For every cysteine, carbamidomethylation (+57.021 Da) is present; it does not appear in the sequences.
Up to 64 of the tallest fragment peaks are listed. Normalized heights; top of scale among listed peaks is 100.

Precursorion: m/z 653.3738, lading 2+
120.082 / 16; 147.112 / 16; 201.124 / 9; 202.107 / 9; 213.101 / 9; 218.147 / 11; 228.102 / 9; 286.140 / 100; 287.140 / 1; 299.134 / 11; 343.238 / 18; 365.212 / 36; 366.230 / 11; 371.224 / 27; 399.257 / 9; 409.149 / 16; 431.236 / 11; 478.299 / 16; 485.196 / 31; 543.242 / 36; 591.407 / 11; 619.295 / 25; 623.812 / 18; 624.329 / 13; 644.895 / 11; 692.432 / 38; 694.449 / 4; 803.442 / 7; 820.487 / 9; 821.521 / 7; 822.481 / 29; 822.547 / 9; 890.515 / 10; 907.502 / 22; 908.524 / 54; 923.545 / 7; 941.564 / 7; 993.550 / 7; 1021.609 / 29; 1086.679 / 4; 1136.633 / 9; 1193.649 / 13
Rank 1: LGDLSQTLIFAK
Chance of being right: 99%
Modified residues: none
Theoretical neutral mass: 1304.7340 Da
Precursor error: -0.7 ppm
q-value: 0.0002
Stretches of unproven order: L1-D3, T7-L8
What each peak is: b3 = 286.14, y6 = 692.43, y3 = 365.21, y8 = 907.50, Imm-F = 120.08, y1 = 147.11, y4 = 478.30, y2 = 218.15, y8-NH3 = 890.52, y2-NH3 = 201.12, y7 = 820.49

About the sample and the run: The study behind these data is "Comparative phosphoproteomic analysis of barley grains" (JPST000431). The study asks how abscisic acid signalling through protein phosphorylation changes during after-ripening, when barley seed dormancy is lost. Phosphoproteomes of embryos from barley grains were compared. Experimental condition: organism: Hordeum vulgare; material: seed embryo; extract: phosphopeptide enrichment (HAMMOC). Proteolysis: trypsin. Mass spectrometer used: TripleTOF 5600.